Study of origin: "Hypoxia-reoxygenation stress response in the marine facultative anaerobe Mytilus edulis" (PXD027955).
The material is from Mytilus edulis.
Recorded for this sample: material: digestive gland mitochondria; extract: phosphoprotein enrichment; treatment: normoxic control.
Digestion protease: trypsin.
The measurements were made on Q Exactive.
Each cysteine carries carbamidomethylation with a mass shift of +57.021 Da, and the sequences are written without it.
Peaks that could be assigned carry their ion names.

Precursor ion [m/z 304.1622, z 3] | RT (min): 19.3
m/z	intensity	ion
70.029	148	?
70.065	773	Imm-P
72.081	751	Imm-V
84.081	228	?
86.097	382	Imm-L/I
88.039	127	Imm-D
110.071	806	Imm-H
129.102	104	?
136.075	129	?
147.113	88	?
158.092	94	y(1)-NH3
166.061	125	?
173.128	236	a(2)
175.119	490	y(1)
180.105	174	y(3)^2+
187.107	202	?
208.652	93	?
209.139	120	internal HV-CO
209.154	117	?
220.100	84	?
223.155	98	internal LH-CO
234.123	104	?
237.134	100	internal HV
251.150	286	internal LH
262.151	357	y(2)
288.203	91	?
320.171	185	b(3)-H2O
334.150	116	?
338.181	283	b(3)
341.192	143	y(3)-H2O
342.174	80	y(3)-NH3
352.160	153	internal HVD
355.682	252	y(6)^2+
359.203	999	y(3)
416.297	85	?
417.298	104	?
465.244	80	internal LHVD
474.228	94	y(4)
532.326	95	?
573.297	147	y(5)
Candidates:
* SLHVDPSR (confident, 99%)
Formula: C38H63N13O13
Calculated monoisotopic mass: 909.4668 Da
Error: -2.3 ppm
Explained intensity: 79%
Bond coverage: 6 of 7
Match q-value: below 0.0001
From protein: Alpha/beta hydrolase fold-3 domain-containing protein (MEDL_12315, A0A8S3QRD0)
Organism: Mytilus edulis
Observed mass: 909.465 Da